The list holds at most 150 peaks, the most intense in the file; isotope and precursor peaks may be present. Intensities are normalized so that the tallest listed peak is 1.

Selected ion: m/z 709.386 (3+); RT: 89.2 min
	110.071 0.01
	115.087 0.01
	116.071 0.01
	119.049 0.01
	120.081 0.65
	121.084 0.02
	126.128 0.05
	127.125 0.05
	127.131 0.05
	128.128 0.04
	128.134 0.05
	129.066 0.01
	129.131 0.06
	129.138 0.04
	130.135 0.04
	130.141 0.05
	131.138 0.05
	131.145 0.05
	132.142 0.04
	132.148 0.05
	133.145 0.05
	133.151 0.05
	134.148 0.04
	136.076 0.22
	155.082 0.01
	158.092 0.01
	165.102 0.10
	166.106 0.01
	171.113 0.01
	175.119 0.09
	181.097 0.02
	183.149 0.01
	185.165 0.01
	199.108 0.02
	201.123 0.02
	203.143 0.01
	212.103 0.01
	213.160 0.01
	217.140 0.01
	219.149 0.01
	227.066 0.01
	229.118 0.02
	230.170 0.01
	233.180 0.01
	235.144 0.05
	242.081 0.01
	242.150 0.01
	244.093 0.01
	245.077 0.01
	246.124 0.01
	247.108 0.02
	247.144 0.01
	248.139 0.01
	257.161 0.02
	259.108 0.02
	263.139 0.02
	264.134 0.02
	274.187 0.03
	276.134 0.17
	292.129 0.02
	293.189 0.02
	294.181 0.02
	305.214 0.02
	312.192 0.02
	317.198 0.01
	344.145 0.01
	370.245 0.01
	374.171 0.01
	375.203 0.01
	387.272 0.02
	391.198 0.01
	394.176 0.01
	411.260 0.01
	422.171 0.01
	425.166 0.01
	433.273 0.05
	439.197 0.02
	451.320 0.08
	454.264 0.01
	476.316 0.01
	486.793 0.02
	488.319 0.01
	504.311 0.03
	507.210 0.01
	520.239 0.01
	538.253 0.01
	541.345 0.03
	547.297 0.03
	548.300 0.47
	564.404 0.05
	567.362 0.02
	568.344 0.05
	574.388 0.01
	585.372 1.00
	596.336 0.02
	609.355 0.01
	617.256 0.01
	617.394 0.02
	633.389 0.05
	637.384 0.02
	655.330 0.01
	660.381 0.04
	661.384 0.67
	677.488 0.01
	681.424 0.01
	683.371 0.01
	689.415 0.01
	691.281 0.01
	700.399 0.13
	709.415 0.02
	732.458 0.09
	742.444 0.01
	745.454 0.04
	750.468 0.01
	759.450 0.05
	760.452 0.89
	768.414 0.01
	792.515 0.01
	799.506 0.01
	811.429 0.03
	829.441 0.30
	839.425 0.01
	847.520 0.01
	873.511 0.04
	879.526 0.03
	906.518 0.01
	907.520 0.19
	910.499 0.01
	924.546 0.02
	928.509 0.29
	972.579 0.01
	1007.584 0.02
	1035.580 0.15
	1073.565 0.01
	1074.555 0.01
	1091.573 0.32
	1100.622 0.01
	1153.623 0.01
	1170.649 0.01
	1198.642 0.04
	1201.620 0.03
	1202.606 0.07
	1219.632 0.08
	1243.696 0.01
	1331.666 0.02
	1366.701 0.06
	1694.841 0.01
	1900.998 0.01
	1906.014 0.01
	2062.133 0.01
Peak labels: 175.12 y1 +R, 274.19 y2 +V, 387.27 y3 +I, 488.32 y4 +T, 585.37 y5 +P, 293.19 y5 2+, 700.40 y6 +D, 829.44 y7 +E, 928.51 y8 +V, 1091.57 y9 +Y, 1219.63 y10 +Q, 1366.70 y11 +F, 433.27 b1 +[TMTpro]-Q, 548.30 b2 +D, 661.38 b3 +L, 760.45 b4 +V, 907.52 b5 +F, 1035.58 b6 +Q, 1198.64 b7 +Y, 158.09 y1-NH3, 257.16 y2-NH3, 370.25 y3-NH3, 567.36 y5-H2O, 568.34 y5-NH3, 683.37 y6-NH3, 811.43 y7-H2O, 910.50 y8-H2O, 1073.57 y9-H2O, 1074.56 y9-NH3, 1201.62 y10-H2O, 1202.61 y10-NH3, 742.44 b4-H2O, 633.39 a3, 732.46 a4, 879.53 a5, 1007.58 a6, 1170.65 a7, 171.11 PT-CO internal, 181.10 PT-H2O internal, 185.17 LV-CO internal, 199.11 PT internal, 201.12 DL-CO internal, 213.16 LV internal, 219.15 VF-CO internal, 227.07 ED-H2O internal, 229.12 DL internal, 235.14 YV-CO internal, 245.08 ED internal, 247.14 VF internal, 248.14 FQ-CO internal, 263.14 YV internal, 264.13 QY-CO internal, 276.13 FQ internal, 292.13 QY internal, 294.18 PTI-H2O internal, 312.19 PTI internal, 344.15 VED internal, 375.20 VFQ internal, 391.20 QYV internal, 411.26 PTIV internal, 439.20 FQY internal, 507.21 YVED internal, 520.24 QYVE internal, 120.08 immonium F, 136.08 immonium Y, 305.21 cleaved tag, 126.13 reporter ion, 127.13 reporter ion, 127.13 reporter ion, 128.13 reporter ion, 128.13 reporter ion, 129.13 reporter ion, 129.14 reporter ion, 130.14 reporter ion, 130.14 reporter ion, 131.14 reporter ion, 131.15 reporter ion, 132.14 reporter ion, 132.15 reporter ion, 133.15 reporter ion, 133.15 reporter ion, 134.15 reporter ion, 121.08 immonium F isotope
Interpretation: [TMTpro]-QDLVFQYVEDPTIVR 99%
Formula: C91[13C]7H153N21[15N]2O29; Calculated monoisotopic mass: 2125.1380 Da; Explained intensity: 88%; Bonds covered: 14 of 14; Observed mass: 2125.136 Da; Stretches of unproven order: none

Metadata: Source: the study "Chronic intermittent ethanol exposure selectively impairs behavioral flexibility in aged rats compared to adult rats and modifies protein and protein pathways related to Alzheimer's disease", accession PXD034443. Organism: Rattus norvegicus. Recorded for this sample: material: hippocampus; time: young adult (8 weeks old at start); tmt mix: ethanol gavage and water gavage rats; fraction: 21. Peptides were generated by digestion with trypsin. The instrument was Q Exactive HF.